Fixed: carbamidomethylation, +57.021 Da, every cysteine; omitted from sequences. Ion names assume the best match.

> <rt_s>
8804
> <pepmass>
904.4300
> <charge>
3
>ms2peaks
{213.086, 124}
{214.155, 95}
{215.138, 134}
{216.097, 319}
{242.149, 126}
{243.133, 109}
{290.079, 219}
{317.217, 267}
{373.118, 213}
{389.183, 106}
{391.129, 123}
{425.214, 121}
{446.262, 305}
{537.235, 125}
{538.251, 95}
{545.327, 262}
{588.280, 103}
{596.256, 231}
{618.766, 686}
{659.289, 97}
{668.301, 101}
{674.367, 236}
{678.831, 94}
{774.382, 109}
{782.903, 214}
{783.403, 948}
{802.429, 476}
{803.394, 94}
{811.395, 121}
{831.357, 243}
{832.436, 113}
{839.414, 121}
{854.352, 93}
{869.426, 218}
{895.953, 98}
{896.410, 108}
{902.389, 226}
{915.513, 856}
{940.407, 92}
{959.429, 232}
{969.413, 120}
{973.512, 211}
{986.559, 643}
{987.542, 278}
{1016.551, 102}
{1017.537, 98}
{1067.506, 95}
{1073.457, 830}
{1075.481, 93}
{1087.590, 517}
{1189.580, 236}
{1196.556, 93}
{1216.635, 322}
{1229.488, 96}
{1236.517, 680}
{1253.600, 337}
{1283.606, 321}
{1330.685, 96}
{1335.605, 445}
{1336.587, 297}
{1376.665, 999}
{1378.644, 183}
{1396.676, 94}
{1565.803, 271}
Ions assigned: 317.22 is y3, 446.26 is y4, 545.33 is y5, 674.37 is y6, 802.43 is y7, 915.51 is y8, 986.56 is y9, 1087.59 is y10, 1216.64 is y11, 1376.67 is y12, 425.21 is b4, 588.28 is b5, 831.36 is b7, 902.39 is b8, 959.43 is b9, 1073.46 is b10, 537.24 is b10++, 1236.52 is b11, 618.77 is b11++, 1335.61 is b12, 668.30 is b12++, 811.40 is y14-NH3++, 659.29 is b12-H2O++, 854.35 is b15-H2O++, 1075.48 is b19-NH3++, 214.16 is internal LQ-CO, 242.15 is internal LQ, 290.08 is internal CE, 373.12 is internal CET-H2O, 391.13 is internal CET
Call: SSLHYQDAGNYVCETALQEVEGLK
P(correct): 0.99
Calculated mass: 2710.2545 Da | Matched intensity: 61% | Bond coverage: 17 of 23

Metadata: The sample under study is from Homo sapiens. Fragmentation type: HCD.